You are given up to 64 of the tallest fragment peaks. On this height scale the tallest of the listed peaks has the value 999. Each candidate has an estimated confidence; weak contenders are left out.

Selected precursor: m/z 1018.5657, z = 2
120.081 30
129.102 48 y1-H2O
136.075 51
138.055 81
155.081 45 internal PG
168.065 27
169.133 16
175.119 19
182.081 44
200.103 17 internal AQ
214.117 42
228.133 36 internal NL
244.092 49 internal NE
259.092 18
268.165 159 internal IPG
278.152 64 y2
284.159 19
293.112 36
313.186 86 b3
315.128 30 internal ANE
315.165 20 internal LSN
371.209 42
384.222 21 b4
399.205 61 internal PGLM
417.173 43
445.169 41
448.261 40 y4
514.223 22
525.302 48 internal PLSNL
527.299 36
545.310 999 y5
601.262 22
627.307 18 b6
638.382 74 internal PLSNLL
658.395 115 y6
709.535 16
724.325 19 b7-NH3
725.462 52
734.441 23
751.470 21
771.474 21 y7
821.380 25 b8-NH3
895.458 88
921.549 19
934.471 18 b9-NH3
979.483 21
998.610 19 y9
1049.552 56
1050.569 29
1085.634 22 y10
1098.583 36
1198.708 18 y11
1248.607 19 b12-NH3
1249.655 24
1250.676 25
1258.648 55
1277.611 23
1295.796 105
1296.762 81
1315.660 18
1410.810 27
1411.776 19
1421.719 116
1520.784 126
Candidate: IAQANENPLSNLLIPGLMK (prob. 99%)
PTMs: none; Intensity explained: 57%; Cleavages seen: 11 of 18; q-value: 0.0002; Protein match: 26S proteasome non-ATPase regulatory subunit 5 (LOC102654919, A0A7M7GJZ4); Protein positions: 260-278; Precursor neutral mass: 2035.117 Da; Order not fixed by the main ion series: I1-Q3, N5-E6, N7-P8, N11-L12, G16-L17, M18-K19

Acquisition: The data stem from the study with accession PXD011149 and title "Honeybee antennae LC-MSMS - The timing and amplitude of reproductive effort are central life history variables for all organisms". The sample comes from Apis mellifera. The study asks why honey bees selected for royal jelly production raise far more queens, focusing on sensory differences in nurse bees. Antennal proteomes of nurse bees from unselected Italian bees and royal jelly bees (3 colonies each) were compared by label-free quantification. The digestion used trypsin. The experiment used Q Exactive as its mass spectrometer.